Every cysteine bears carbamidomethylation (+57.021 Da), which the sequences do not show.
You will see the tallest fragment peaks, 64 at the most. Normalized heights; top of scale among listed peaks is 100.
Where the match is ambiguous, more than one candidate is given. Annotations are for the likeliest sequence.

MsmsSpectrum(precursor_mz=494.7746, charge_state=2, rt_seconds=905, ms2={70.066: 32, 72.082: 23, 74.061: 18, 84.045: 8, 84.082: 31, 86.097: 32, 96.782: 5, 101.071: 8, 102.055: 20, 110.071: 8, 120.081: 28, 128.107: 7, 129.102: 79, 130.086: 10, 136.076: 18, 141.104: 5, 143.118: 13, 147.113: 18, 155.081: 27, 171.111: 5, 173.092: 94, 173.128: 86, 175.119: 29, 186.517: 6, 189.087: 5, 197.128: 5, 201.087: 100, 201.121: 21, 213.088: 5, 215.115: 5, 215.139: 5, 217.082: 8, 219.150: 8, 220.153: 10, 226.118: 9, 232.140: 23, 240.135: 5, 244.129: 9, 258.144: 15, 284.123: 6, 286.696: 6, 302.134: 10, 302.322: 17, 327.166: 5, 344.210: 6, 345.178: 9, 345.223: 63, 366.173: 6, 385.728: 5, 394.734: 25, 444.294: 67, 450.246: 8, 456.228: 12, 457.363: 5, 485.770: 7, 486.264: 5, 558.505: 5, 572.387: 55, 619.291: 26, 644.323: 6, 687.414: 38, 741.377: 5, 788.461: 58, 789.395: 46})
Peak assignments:
y1	175.119
y2	232.140
y3	345.223
y4	444.294
y5	572.387
y5++	286.696
y6	687.414
y6++	344.210
y7	788.461
y7++	394.734
b2	201.087
b3	302.134
b6	644.323
y2-NH3	215.115
y7-H2O++	385.728
y8-H2O++	450.246
b3-H2O	284.123
a2	173.092
parent-H2O++	485.770
parent-NH3++	486.264
IG-CO internal	143.118
IG internal	171.111
TD-CO internal	189.087
TD internal	217.082
DK internal	244.129
TDK-H2O internal	327.166
TDK internal	345.178
imm(V)	72.082
imm(T)	74.061
imm(E-H2O)	84.045
imm(K-NH3)	84.082
imm(L/I)	86.097
imm(E)	102.055
Top candidate: AETDKVIGR
Assignment confidence: about even, 50%
Close rivals: AETDKVLGR (about even, 50%)
Neutral mass: 987.535 Da

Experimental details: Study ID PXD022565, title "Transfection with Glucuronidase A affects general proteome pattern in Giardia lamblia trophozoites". The material is from Giardia duodenalis assemblage B. Trophozoite pellets lysed in 8 M urea, reduced, alkylated, acetone precipitated, trypsin digested; 500 ng injected in triplicate on EASY-nLC 1000 C18 60 min gradient, Q Exactive HF, top-15 data-dependent acquisition. Sample conditions: strain: WBC6; material: trophozoites; genotype: wild type (untransfected); medium: modified TYI-S-33. Cleaved with trypsin. MS instrument: Q Exactive HF | fragmentation: HCD.